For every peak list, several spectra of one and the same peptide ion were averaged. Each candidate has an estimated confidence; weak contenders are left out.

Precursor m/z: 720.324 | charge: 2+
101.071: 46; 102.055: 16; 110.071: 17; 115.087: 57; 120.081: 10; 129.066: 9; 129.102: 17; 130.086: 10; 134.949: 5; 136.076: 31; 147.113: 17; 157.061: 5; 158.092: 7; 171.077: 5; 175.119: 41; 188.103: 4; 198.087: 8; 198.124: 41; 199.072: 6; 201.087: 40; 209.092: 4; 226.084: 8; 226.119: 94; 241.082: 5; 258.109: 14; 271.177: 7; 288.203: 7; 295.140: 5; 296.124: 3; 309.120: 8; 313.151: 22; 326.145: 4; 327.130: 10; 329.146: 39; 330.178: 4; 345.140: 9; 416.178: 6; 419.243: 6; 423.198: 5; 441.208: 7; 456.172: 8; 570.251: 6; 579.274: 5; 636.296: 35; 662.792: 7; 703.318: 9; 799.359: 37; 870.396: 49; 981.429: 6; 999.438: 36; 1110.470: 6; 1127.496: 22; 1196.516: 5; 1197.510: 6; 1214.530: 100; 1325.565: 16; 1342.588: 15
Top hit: PQSQEAYGC(cam)MLR
Est. probability: 99%
Calculated monoisotopic mass: 1438.6333 Da
Matched intensity: 79%
Source protein: Glutamate/aspartate import solute-binding protein (gltI, P37902)
Position in protein: 228-239
Assignments: y1+ = 175.119; y2+ = 288.203; y3+ = 419.243; y4+ = 579.274; y5+ = 636.296; y6+ = 799.359; y7+ = 870.396; y8+ = 999.438; y9+ = 1127.496; y10+ = 1214.530; y11+ = 1342.588; b2+ = 226.119; b3+ = 313.151; b4+ = 441.208; b5+ = 570.251; y1-NH3+ = 158.092; y2-NH3+ = 271.177; y8-H2O+ = 981.429; y9-NH3+ = 1110.470; y10-H2O+ = 1196.516; y10-NH3+ = 1197.510; y11-NH3+ = 1325.565; y11-H2O++ = 662.792; b2-NH3+ = 209.092; b3-H2O+ = 295.140; b3-NH3+ = 296.124; b4-H2O+ = 423.198; a2+ = 198.124; int(EA) = 201.087; int(QE) = 258.109; int(SQE-H2O) = 327.130; int(QEA) = 329.146; int(SQE) = 345.140; int(SQEA) = 416.178; immonium Q = 101.071; immonium E = 102.055; immonium Y = 136.076

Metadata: This one is from Escherichia coli. The peptide ions were fragmented by HCD.